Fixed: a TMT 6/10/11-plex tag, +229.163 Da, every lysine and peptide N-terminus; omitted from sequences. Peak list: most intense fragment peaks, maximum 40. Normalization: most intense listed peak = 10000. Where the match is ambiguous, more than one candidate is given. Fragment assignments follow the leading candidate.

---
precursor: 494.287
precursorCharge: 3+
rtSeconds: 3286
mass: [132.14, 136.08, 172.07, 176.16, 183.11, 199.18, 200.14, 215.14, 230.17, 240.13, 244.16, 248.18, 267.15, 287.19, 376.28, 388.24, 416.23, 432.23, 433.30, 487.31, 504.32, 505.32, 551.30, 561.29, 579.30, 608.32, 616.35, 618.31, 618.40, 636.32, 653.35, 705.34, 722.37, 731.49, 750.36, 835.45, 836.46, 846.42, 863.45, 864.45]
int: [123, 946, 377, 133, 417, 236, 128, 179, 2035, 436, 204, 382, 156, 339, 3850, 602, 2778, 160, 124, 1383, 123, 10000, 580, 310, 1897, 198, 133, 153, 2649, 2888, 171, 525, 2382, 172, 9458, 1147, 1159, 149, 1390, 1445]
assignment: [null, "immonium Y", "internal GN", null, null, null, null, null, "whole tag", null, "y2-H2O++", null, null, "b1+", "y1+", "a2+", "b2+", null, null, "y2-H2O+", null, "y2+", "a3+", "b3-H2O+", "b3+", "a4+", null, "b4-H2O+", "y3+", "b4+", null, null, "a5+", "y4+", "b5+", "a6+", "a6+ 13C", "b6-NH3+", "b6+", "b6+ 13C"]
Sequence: GEYGNLIEK
Probability: 99%
Alternatives: -
Mods: only the fixed ones
Intensity explained: 93%
Backbone bonds with an ion: 8 of 8
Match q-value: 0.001
Precursor neutral mass: 1479.839 Da
Stretches of unproven order: none

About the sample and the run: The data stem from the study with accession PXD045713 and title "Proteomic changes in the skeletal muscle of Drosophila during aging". The sample is from Drosophila melanogaster. Experimental condition: run type: fraction series; strain: w1118; material: thorax (skeletal muscle), male; mixed conditions: age 1 week and 8 weeks; fraction: 15. Digestion of the proteins employed trypsin. Note that the data were acquired on Orbitrap Fusion with HCD fragmentation.